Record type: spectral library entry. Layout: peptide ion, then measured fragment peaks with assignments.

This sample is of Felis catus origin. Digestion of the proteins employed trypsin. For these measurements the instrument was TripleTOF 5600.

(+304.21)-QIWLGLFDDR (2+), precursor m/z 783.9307
1. 139.090: 0.08
2. 141.093: 0.09
3. 143.119: 0.08
4. 145.105: 0.15
5. 147.109: 0.08
6. 157.101: 0.08
7. 158.096: 0.10
8. 163.106: 0.10
9. 171.113: 0.07
10. 175.118: 0.53 y1+
11. 201.184: 0.20
12. 203.184: 0.12
13. 205.190: 0.13
14. 219.193: 0.17
15. 223.201: 0.12
16. 273.117: 0.15 y2-NH3+
17. 285.183: 0.07
18. 290.145: 1.00 y2+
19. 300.163: 0.09
20. 304.223: 0.13
21. 305.210: 0.27 tag ion
22. 322.235: 0.13
23. 376.256: 0.07
24. 383.198: 0.07
25. 405.185: 0.10
26. 405.267: 0.10 a1+
27. 411.203: 0.07
28. 418.288: 0.09
29. 418.302: 0.15
30. 433.251: 0.21
31. 433.271: 0.70 b1+
32. 433.295: 0.09
33. 434.237: 0.08
34. 451.316: 0.17
35. 452.297: 0.09
36. 470.264: 0.08
37. 508.314: 0.08
38. 517.365: 0.14
39. 518.356: 0.10 a2+
40. 535.217: 0.13 y4-NH3+
41. 546.362: 0.31 b2+
42. 552.236: 0.10 y4+
43. 598.368: 0.07
44. 665.311: 0.07 y5+
45. 671.414: 0.07
46. 704.431: 0.12 a3+
47. 705.309: 0.07 y6-NH3+
48. 714.416: 0.07 b3-H2O+
49. 722.325: 0.21
50. 722.354: 0.28 y6+
51. 732.420: 0.20 b3+
52. 732.465: 0.10
53. 760.525: 0.13
54. 775.415: 0.15 p-NH3++
55. 817.513: 0.07 a4+
56. 835.416: 0.26 y7+
57. 835.449: 0.17
58. 845.509: 0.23 b4+
59. 873.447: 0.07
60. 902.532: 0.24 b5+
61. 922.506: 0.07
62. 1015.614: 0.13 b6+
63. 1021.464: 0.19
64. 1021.495: 0.33 y8+
65. 1021.526: 0.41
66. 1021.565: 0.07
67. 1035.577: 0.07
68. 1057.633: 0.07
69. 1133.557: 0.10
70. 1134.552: 0.23
71. 1134.619: 0.33
72. 1135.532: 0.09
73. 1135.589: 0.24
74. 1144.589: 0.21
75. 1244.630: 0.09
76. 1245.557: 0.17
77. 1245.605: 0.13
78. 1245.674: 0.16
79. 1262.597: 0.14
80. 1262.629: 0.54
81. 1262.671: 0.63
82. 1262.707: 0.32
83. 1262.728: 0.13
84. 1263.657: 0.23
85. 1277.685: 0.13
86. 1277.740: 0.28 b8+
87. 1346.699: 0.15
88. 1348.676: 0.12
89. 1392.802: 0.07
90. 1406.734: 0.16
91. 1418.699: 0.14
92. 1418.776: 0.12
93. 1419.730: 0.10
94. 1420.699: 0.10
95. 1421.740: 0.08
96. 1422.709: 0.10
97. 1422.783: 0.16
98. 1424.740: 0.16
99. 1424.803: 0.11
100. 1566.883: 0.72
Est. probability: 99%